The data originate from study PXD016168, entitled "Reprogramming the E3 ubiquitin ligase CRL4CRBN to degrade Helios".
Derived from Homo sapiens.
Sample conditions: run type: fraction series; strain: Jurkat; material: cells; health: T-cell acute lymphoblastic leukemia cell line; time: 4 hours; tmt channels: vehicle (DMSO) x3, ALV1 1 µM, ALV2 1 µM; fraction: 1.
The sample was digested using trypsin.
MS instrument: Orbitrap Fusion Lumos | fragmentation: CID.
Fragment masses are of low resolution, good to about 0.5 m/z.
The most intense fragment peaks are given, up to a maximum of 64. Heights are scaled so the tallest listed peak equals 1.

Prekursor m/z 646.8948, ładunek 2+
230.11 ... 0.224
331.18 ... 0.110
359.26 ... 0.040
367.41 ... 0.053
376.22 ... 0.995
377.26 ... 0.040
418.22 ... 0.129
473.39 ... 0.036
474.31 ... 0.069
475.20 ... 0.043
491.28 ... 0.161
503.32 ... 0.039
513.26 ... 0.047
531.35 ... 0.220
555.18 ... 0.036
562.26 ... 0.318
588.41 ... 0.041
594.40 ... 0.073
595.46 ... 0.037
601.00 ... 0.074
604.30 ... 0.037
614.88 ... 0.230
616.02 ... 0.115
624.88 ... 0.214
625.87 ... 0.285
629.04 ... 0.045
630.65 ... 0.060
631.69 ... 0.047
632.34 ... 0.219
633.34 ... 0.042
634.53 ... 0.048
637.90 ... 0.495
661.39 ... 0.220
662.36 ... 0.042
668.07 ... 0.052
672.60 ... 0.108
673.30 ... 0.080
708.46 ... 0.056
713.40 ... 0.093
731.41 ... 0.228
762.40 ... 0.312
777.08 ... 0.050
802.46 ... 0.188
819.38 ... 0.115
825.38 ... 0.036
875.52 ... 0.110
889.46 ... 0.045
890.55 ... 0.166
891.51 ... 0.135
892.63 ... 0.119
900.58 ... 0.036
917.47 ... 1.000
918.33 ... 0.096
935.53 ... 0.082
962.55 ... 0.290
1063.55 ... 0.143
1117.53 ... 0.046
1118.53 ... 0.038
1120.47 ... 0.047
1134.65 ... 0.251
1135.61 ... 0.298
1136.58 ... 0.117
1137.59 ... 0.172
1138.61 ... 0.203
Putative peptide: (tmt)-TSLTVADK(tmt) (confident, 99%)
Molecular formula: C51[13C]8H103N11[15N]2O18
Calculated mass: 1291.7753 Da
Error: -0.2 ppm
Share of listed intensity explained: 58%
Cleavages seen: 7 of 7
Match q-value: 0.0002
From protein: Kinesin-like protein KIF11 (KIF11, P52732)
Residues: 660-667
Residues the ladder does not order: none
Ion assignments:
* 376.22 = y1+
* 491.28 = y2+
* 562.26 = y3+
* 661.39 = y4+
* 762.40 = y5+
* 875.52 = y6+
* 962.55 = y7+
* 331.18 = b1+
* 418.22 = b2+
* 531.35 = b3+
* 632.34 = b4+
* 731.41 = b5+
* 802.46 = b6+
* 917.47 = b7+
* 359.26 = y1-NH3+
* 474.31 = y2-NH3+
* 513.26 = b3-H2O+
* 713.40 = b5-H2O+
* 503.32 = a3+
* 889.46 = a7+
* 637.90 = precursor-H2O++
* 377.26 = y1+ M+1
* 633.34 = b4+ M+1
* 662.36 = y4+ M+1
* 918.33 = b7+ M+1